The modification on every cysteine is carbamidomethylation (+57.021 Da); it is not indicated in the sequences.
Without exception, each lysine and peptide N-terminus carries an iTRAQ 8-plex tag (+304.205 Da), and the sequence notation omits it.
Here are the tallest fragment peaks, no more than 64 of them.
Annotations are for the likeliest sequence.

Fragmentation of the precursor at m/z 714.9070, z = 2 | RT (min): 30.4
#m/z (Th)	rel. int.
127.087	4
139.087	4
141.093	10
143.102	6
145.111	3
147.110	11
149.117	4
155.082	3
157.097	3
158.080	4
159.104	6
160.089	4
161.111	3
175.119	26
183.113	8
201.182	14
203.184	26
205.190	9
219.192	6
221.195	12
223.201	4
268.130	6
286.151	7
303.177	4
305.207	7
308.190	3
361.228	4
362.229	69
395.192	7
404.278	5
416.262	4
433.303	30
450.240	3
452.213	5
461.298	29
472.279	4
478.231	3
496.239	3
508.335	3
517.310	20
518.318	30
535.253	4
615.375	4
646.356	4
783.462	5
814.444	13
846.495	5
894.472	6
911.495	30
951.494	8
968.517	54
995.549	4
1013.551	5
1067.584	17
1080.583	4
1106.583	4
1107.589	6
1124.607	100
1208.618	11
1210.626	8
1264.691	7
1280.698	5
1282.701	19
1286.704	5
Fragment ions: 175.119 [y1], 303.177 [y2], 416.262 [y3], 517.310 [y4], 646.356 [y5], 814.444 [y7], 911.495 [y8], 968.517 [y9], 1067.584 [y10], 362.229 [b1], 461.298 [b2], 518.318 [b3], 615.375 [b4], 783.462 [b6], 1013.551 [b8], 286.151 [y2-17], 894.472 [y8-17], 951.494 [y9-17], 995.549 [b8-18], 433.303 [a2], 127.087 [internal GP-28], 155.082 [internal GP], 157.097 [internal VG], 395.192 [internal PPAE], 496.239 [internal PPAET]
Best match: GVGPPAETIQR
ID confidence: very strong
Modified residues: only the fixed ones
Molecular formula: C55[13C]7H105N18[15N]O19
Theoretical neutral mass: 1427.8039 Da
Mass error: -3.1 ppm
Intensity explained: 52%
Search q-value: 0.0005
Neutral mass: 1427.799 Da
Cleavage: one end was not made by the enzyme
Order not fixed by the main ion series: P5-A6

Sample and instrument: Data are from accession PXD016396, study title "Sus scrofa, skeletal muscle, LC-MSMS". Species sampled: Sus scrofa domesticus. Sample conditions: run type: fraction series; strain: Duroc x Landrace x Large White crossbred; material: longissimus dorsi skeletal muscle; multiplexed diets: control (1.31% lysine), lysine deficiency (0.83% lysine), lysine rescue, pooled reference; fraction: 12. The peptides come from proteins digested with trypsin. Fragment spectra were generated by HCD and measured on Orbitrap Fusion.